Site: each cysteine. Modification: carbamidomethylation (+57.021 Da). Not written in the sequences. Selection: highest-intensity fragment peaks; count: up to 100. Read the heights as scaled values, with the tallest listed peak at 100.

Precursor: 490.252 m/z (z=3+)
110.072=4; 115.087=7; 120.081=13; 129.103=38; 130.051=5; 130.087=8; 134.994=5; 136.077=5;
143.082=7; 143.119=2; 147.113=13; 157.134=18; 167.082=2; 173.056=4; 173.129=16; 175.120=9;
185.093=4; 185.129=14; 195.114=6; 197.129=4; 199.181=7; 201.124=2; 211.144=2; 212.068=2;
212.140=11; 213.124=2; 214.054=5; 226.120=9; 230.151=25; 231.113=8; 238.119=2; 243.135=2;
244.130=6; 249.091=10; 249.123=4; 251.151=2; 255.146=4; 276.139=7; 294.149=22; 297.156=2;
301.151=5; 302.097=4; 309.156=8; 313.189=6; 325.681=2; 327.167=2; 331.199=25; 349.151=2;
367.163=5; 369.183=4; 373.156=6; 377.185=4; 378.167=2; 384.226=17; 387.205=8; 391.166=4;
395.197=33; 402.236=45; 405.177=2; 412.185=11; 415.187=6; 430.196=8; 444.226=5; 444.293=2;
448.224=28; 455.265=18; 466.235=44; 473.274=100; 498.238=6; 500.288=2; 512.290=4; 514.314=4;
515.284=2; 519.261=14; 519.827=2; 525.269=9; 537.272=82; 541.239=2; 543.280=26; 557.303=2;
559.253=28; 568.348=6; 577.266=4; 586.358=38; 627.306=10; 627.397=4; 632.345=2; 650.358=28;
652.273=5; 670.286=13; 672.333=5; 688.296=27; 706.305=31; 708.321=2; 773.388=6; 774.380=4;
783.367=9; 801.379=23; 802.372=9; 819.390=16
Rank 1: EFKGDEILAATM(+15.99)K
Match probability: 0.99
Also possible: n/a
Modifications: oxidation on M12; Molecular formula: C64H105N15O22S; Calculated mass: 1467.7279 Da; Explained intensity: 66%; Bond coverage: 8 of 12; Protein match: RING-type E3 ubiquitin-protein ligase PPIL2 (PPIL2, Q13356); Measured neutral mass: 1467.734 Da; Order not fixed by the main ion series: E1-D5
Peak identities: 120.081 Imm-F, 129.103 y1-H2O+, 130.087 y1-NH3+, 147.113 y1+, 226.120 AAT-H2O internal, 230.151 y2-CH4SO+, 244.130 AAT internal, 249.123 a2+, 276.139 y2-H2O+, 294.149 y2+, 301.151 KGD internal, 302.097 GDE internal, 325.681 y6++, 331.199 y3-CH4SO+, 377.185 y3-H2O+, 378.167 y3-NH3+, 387.205 b3-H2O+, 391.166 AATM(+15.99) internal, 395.197 y3+, 402.236 y4-CH4SO+, 430.196 KGDE internal, 444.226 b4-H2O+, 448.224 y4-H2O+, 466.235 y4+, 473.274 y5-CH4SO+, 519.261 y5-H2O+, 537.272 y5+, 559.253 b5-H2O+, 577.266 b5+, 586.358 y6-CH4SO+, 632.345 y6-H2O+, 650.358 y6+, 688.296 b6-H2O+, 706.305 b6+, 801.379 b7-H2O+, 819.390 b7+

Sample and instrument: The sample comes from Homo sapiens. Peptides were produced with trypsin as the protease. Precursor fragmentation: HCD.